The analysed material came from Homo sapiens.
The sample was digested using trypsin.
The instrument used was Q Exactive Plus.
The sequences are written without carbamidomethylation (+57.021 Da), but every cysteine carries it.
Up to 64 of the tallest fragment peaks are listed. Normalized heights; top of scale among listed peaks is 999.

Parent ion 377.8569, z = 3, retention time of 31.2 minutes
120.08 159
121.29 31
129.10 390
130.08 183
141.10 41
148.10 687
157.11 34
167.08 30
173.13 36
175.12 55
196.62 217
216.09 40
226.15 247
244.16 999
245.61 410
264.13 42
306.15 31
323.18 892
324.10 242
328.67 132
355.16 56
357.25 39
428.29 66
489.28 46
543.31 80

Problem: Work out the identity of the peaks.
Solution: 129.10 (y1-H2O) | 244.16 (y2) | 323.18 (b3-H3PO4) | 324.10 (b2) | 355.16 (PADA internal) | 357.25 (y3) | 428.29 (y4) | 543.31 (y5)

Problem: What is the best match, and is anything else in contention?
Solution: RS[Phospho]PPADAIPK (confidence 99%)

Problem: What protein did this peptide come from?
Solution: Regulator of chromosome condensation (RCC1, P18754), residues 10 to 19.

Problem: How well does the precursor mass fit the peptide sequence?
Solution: With a calculated m/z of 377.8568, the error comes to +0.3 ppm.